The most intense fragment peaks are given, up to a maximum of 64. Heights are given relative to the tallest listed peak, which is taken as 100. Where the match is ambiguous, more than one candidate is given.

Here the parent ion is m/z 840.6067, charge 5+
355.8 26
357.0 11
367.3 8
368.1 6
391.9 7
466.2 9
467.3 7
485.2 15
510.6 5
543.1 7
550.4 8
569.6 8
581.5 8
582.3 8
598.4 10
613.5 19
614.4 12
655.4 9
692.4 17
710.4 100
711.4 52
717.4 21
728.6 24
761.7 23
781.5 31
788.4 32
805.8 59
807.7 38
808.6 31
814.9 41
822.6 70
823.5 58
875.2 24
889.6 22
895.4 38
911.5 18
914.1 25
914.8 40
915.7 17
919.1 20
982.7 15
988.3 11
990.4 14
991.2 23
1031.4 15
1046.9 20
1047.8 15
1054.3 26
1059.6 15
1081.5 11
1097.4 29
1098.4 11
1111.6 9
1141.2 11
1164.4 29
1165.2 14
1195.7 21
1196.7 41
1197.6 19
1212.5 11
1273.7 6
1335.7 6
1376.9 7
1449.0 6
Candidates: {"NPFNKPNIETGENHN(+0.98)GQSISNENDVKPISIEAPQFYR": 0.30, "N(+0.98)PFNKPNIETGENHNGQSISNENDVKPISIEAPQFYR": 0.15, "NPFN(+0.98)KPNIETGENHNGQSISNENDVKPISIEAPQFYR": 0.10, "NPFNKPN(+0.98)IETGENHNGQSISNENDVKPISIEAPQFYR": 0.10, "other": 0.35}
Observed mass: 4197.997 Da
Fragment matches (first sequence): y5++ = 355.8, y3+ = 485.2, y4+ = 613.5, y5-H2O+ = 692.4, y5+ = 710.4, y5+ 13C = 711.4, b13++ = 728.6, y6+ = 781.5, b18++ = 990.4, b19++ = 1046.9, y18++ = 1054.3, b29+++ = 1059.6, b20-H2O++ = 1081.5, b30+++ = 1097.4, b33+++ = 1196.7, b11+ or b22++ = 1212.5, y12+ = 1449.0

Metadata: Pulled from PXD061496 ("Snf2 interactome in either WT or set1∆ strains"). Organism(s): Saccharomyces cerevisiae. Experimental condition: material: Snf2-GFP affinity purification; extract: GFP nanobody pull-down, in-gel trypsin digest. Digest: trypsin. Mass spectrometer used: Orbitrap Fusion. Fragment masses are of low resolution, good to about 0.5 m/z.